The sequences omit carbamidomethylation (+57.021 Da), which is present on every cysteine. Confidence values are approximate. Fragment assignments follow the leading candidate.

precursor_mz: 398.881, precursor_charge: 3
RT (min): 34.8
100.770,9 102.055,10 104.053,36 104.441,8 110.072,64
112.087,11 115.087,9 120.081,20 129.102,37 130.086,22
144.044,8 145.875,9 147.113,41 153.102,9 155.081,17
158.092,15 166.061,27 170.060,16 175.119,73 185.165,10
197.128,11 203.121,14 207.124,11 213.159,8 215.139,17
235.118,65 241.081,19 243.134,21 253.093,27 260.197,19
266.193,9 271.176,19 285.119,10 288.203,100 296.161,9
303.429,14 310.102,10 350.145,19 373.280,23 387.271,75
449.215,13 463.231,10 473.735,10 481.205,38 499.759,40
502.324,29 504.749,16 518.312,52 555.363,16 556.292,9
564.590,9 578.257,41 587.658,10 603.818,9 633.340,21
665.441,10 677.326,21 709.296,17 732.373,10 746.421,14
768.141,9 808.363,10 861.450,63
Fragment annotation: 288.203: y2, 387.271: y3, 175.119: y1, 235.118: PH internal, 110.072: imm(H), 861.450: y7, 518.312: y4, 578.257: PHDLD internal, 499.759: y8^2, 481.205: HDLD internal, 104.053: imm(M), 253.093: HD internal, 633.340: y5, 677.326: b6, 271.176: y2-NH3, 350.145: PHD internal, 709.296: PHDLDM internal, 158.092: y1-NH3, 746.421: y6, 449.215: b4, 112.087: imm(R-NH3), 197.128: b2, 207.124: PH-CO internal, 808.363: b7, 185.165: VL-CO internal, 463.231: PHDL internal, 213.159: VL internal
Proposed sequence: VPHDLDMVLR 0.99
Modifications: none | Monoisotopic mass: 1193.6227 Da | Intensity explained: 62% | Bonds covered: 8 of 9 | Neutral mass: 1193.621 Da | Residues the ladder does not order: V1-P2

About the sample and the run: Digestion protease: trypsin. Which instrument? Q Exactive HF-X.